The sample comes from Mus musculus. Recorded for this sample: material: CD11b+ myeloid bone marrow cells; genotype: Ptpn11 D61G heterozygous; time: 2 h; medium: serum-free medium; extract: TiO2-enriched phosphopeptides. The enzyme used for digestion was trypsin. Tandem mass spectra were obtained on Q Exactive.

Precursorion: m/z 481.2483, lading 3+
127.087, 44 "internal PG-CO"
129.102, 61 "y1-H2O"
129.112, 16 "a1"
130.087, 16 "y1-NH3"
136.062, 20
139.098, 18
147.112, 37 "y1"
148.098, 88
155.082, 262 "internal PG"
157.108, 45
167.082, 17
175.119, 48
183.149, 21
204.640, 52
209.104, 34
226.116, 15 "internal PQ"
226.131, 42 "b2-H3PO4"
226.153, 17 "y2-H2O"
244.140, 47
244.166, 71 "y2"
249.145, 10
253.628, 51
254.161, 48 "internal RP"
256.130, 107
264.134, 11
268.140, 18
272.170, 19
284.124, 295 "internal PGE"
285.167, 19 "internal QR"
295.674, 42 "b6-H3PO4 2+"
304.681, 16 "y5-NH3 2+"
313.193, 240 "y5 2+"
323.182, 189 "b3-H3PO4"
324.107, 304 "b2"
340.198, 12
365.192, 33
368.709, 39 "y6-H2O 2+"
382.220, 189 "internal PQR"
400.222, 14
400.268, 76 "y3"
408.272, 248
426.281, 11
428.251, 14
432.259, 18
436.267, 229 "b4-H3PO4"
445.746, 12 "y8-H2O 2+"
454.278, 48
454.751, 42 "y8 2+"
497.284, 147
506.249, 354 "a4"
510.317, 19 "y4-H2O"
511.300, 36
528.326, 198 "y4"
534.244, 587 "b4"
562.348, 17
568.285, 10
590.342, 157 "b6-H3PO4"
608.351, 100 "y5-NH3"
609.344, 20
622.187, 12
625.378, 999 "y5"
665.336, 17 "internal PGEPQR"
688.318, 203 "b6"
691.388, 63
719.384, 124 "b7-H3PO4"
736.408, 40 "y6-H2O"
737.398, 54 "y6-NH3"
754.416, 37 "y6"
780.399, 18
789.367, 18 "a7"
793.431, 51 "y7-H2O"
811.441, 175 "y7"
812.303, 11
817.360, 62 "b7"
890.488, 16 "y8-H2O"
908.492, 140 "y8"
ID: RS[Phospho]PLPGEPQRPK
ID confidence: 0.99
PTMs: phosphorylation on S2 | Matched intensity: 81% | Backbone bonds with an ion: 9 of 11 | Protein: DNA fragmentation factor subunit alpha (Dffa, O54786) | Protein's organism: Mus musculus | Precursor neutral mass: 1440.723 Da